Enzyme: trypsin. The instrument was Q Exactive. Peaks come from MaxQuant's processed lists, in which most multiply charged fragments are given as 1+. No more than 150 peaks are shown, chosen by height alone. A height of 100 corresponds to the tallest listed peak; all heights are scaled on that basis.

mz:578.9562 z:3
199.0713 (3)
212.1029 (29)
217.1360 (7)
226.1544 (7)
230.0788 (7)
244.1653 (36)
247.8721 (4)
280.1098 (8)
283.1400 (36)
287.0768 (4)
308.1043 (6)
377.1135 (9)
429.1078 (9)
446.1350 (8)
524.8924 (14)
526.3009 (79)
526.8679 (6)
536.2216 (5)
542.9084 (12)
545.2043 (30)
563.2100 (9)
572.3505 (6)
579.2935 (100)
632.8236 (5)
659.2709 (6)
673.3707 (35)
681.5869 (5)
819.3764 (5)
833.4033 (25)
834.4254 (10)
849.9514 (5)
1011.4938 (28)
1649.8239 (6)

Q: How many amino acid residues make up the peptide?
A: Peptide length = 15 residues.

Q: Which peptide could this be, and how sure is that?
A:
1. DNM[Oxidation]SVILIC[Carbamidomethyl]FPNAPK, probability 99%

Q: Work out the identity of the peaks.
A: int. PN at 212.1029, y2-H2O at 226.1544, b2 at 230.0788, y2 at 244.1653, int. PNA at 283.1400, b3 at 377.1135, b4-H2O at 446.1350, y5 at 526.3009, b5-H2O at 545.2043, b5 at 563.2100, b6-NH3 at 659.2709, y6 at 673.3707, y7 at 833.4033

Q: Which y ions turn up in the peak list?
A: y2, y5, y6 and y7.

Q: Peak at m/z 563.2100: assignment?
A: Identity of m/z 563.2100: b5 - the first 5 residues (DNMSV), charge 1+.